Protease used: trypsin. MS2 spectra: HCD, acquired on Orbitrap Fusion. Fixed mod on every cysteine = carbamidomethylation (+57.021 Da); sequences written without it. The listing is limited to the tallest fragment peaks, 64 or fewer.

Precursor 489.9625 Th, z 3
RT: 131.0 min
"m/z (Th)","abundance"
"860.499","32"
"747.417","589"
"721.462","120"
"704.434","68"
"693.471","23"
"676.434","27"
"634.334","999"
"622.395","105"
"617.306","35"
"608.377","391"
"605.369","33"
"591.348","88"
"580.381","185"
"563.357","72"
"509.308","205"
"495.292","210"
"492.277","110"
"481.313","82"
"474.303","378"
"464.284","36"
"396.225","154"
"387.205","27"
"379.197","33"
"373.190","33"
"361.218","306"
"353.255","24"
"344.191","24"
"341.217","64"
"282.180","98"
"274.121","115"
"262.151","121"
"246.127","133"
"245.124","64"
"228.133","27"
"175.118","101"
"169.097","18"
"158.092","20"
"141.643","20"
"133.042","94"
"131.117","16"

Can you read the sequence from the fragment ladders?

With m/z 489.9625 and charge 3+, the precursor has a neutral mass of 1466.866 Da.

The y series is read from the C-terminus and starts from water plus a proton (19.018):
y1 175.118: +156.100 = R
y2 262.151: +87.033 = S
y3 361.218: +99.067 = V
y4 474.303: +113.085 = L/I
y5 634.334: +160.031 = C(+57.02)
y6 747.417: +113.083 = L/I
y7 860.499: +113.082 = L/I
Last y ion to MH+: 607.37 = an unassigned stretch

b ladder as read from the N-terminus, with a proton (1.007) as the base:
b ion 495.292: +494.285 = an unassigned stretch
b ion 608.377: +113.085 = L/I
b ion 721.462: +113.085 = L/I

Together the steps give {494.285}LLLCLVSR, with each open stretch written as its mass. I and L are not distinguished.

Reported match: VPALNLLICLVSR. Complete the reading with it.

VPALN accounts for the 494.285 gap (calc. 494.285).
The peptide's calculated mass is 1466.864 Da.

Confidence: 99%
Ion assignments: 634.334 is y5, 747.417 is y6, 608.377 is b6, 474.303 is y4, 361.218 is y3, 495.292 is b5, 509.308 is internal PALNL, 580.381 is a6, 396.225 is internal PALN, 246.127 is internal IC-CO, 262.151 is y2, 721.462 is b7, 274.121 is internal IC, 622.395 is internal PALNLL, 175.118 is y1, 282.180 is internal PAL, 133.042 is Imm-C(cam), 591.348 is b6-NH3, 704.434 is b7-NH3, 341.217 is internal LNL, 245.124 is y2-NH3, 617.306 is y5-NH3, 373.190 is internal CLV, 860.499 is y7, 387.205 is internal LIC, 228.133 is internal LN, 344.191 is y3-NH3, 158.092 is y1-NH3, 169.097 is internal PA